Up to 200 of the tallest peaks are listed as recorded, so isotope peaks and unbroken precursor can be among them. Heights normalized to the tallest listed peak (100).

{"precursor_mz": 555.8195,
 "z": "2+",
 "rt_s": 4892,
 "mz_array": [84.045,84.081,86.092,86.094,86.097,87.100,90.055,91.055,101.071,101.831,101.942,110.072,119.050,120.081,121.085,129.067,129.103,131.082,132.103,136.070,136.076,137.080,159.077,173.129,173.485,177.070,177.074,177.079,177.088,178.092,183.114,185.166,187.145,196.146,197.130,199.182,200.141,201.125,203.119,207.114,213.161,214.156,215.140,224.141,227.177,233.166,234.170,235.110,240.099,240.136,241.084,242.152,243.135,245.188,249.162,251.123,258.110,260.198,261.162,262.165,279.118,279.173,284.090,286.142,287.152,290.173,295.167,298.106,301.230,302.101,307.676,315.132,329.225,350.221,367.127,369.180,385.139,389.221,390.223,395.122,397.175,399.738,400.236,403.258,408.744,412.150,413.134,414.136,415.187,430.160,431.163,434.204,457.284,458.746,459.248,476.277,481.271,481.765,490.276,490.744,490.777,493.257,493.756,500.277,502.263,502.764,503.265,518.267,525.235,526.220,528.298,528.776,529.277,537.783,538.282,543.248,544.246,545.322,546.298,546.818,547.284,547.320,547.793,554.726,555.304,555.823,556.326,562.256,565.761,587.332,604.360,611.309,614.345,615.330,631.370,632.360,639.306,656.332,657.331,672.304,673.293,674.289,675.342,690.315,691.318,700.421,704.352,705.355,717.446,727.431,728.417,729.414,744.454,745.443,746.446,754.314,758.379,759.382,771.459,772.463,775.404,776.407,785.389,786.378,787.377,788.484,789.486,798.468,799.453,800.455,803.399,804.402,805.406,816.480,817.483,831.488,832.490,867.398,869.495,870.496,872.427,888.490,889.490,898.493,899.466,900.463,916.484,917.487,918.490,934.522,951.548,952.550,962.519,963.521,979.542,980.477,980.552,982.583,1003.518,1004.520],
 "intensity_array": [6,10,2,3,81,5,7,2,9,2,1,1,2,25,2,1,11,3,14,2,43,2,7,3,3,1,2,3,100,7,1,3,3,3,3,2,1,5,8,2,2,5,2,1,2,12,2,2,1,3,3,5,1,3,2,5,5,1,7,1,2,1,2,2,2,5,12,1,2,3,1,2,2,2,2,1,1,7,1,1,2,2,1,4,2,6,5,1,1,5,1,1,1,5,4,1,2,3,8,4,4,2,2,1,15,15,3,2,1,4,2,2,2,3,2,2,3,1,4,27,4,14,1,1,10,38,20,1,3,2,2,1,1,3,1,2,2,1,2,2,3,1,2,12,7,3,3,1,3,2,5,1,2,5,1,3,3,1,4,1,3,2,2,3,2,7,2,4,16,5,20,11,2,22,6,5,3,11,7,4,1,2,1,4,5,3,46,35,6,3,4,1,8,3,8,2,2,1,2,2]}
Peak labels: 132.103 y1 +I, 295.167 y2 +Y, 869.495 y7, 982.583 y8 +L, 242.152 b2 +QL, 389.221 b3 +F, 545.322 b4 +R, 632.360 b5 +S, 745.443 b6 +L, 816.480 b7 +A, 408.744 b7²⁺, 979.542 b8 +Y, 490.276 b8²⁺, 224.141 b2-H2O, 528.298 b4-NH3, 614.345 b5-H2O, 615.330 b5-NH3, 307.676 b5-H2O²⁺, 727.431 b6-H2O, 728.417 b6-NH3, 798.468 b7-H2O, 799.453 b7-NH3, 399.738 b7-H2O²⁺, 962.519 b8-NH3, 481.271 b8-H2O²⁺, 481.765 b8-NH3²⁺, 101.071 a1, 214.156 a2, 604.360 a5, 717.446 a6, 788.484 a7, 951.548 a8, 546.818 p-H2O²⁺, 555.823 p²⁺, 84.045 Imm-Q-NH3, 86.097 Imm-L/I, 120.081 Imm-F, 136.076 Imm-Y, 87.100 Imm-L/I M+1, 121.085 Imm-F M+1, 137.080 Imm-Y M+1, 390.223 b3 M+1, 400.236 b7-H2O²⁺ M+1, 490.777 b8²⁺ M+1, 547.320 p-H2O²⁺ M+1, 556.326 p²⁺ M+1, 729.414 b6-NH3 M+1, 746.446 b6 M+1, 789.486 a7 M+1, 800.455 b7-NH3 M+1, 817.483 b7 M+1, 870.496 y7 M+1, 952.550 a8 M+1, 963.521 b8-NH3 M+1, 980.552 b8 M+1
Possible peptides: {"QLFRSLAYI": "99%"}
Calculated monoisotopic mass: 1109.6233 Da | Precursor error: +1.0 ppm | Intensity explained: 42% | Precursor neutral mass: 1109.624 Da | Order taken from the database: none

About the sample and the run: The sample was sourced from Homo sapiens. Sample conditions: run type: fraction series; strain: SK-N-MC expressing HLA-A*02:01; material: cells; health: Ewing sarcoma; treatment: interferon gamma; dose: 100 IU/mL; time: 24 h; extract: HLA class I peptides (bb7.2 immunoprecipitation); fraction: 1. The peptides were not produced by a protease digestion step. Run on Orbitrap Fusion, fragmented with HCD.